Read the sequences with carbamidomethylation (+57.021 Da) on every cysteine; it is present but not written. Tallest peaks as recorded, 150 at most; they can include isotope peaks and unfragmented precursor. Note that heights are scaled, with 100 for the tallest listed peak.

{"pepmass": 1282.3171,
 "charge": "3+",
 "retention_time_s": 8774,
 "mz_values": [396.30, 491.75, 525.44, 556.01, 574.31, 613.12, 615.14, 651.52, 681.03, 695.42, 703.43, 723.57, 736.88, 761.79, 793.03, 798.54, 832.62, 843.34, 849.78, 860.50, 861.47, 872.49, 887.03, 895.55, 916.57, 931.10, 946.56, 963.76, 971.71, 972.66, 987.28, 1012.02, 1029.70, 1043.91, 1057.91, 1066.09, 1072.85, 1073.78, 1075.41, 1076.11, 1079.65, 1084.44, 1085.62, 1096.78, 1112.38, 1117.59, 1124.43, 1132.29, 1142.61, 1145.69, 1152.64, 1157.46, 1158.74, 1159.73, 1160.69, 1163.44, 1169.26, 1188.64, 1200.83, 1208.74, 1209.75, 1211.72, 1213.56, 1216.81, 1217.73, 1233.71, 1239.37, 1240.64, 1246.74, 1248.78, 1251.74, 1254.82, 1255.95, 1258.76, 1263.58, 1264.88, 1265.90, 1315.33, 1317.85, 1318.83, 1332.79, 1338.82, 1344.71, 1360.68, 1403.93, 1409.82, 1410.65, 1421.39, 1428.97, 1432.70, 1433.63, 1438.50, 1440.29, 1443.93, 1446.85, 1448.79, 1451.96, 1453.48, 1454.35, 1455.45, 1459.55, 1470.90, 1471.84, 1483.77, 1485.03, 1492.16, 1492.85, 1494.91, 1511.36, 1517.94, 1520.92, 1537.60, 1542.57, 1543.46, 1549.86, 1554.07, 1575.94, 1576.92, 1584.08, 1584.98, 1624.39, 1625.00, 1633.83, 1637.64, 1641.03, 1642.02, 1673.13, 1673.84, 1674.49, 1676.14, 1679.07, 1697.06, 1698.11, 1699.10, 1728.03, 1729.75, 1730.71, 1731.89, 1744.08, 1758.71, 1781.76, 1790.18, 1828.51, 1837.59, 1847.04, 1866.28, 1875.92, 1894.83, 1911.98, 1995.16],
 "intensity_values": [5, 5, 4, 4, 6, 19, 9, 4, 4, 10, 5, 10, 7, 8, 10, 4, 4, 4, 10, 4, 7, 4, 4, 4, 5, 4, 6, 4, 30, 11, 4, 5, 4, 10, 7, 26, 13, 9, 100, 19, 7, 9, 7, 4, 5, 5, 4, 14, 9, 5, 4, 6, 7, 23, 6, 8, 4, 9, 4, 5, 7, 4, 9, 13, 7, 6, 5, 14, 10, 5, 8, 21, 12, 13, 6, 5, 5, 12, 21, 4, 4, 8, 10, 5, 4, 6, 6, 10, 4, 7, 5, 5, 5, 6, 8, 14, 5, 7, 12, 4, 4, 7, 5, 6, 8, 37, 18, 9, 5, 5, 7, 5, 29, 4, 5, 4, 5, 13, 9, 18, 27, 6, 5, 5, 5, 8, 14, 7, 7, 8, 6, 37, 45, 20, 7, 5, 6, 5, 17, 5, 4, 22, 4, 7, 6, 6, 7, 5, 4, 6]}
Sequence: VIFPDYHVIGISELIPDFDVEETGSTFEENAILK(+8.01), probability 90%
Monoisotopic mass: 3843.9226 Da
Precursor mass error: +1.8 ppm
Matched intensity: 27%
Backbone bonds with an ion: 14 of 33
Stretches of unproven order: V1-D5, Y6-H7, V8-I11, S12-E13, P16-E21, E29-K34
Peak labels: y6 at 695.42, b7 at 872.49, y8 at 971.71, y8 M+1 at 972.66, y9 at 1072.85, y9 M+1 at 1073.78, y19++ at 1075.41, y10 at 1159.73, y10 M+1 at 1160.69, y11 at 1216.81, y11 M+1 at 1217.73, b11 at 1254.82, b11 M+1 at 1255.95, b22++ at 1264.88, b23++ at 1315.33, y12 at 1317.85, y12 M+1 at 1318.83, y13 at 1446.85, b13 at 1470.90, b13 M+1 at 1471.84, b27++ at 1511.36, b14 at 1584.08, y29++ at 1637.64, b15-H2O at 1679.07, b15 at 1697.06

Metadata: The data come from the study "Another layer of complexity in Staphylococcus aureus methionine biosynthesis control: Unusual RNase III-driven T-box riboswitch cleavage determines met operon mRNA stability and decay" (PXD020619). Origin (species): Staphylococcus aureus subsp. aureus str. Newman. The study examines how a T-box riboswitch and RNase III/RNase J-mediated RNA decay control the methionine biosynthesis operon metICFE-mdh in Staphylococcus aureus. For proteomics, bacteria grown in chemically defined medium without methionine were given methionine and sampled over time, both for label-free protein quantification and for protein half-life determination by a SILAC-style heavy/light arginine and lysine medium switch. Enzyme: trypsin. The technique used to fragment the peptides was CID. MS2 resolution: low (0.5 m/z tolerance).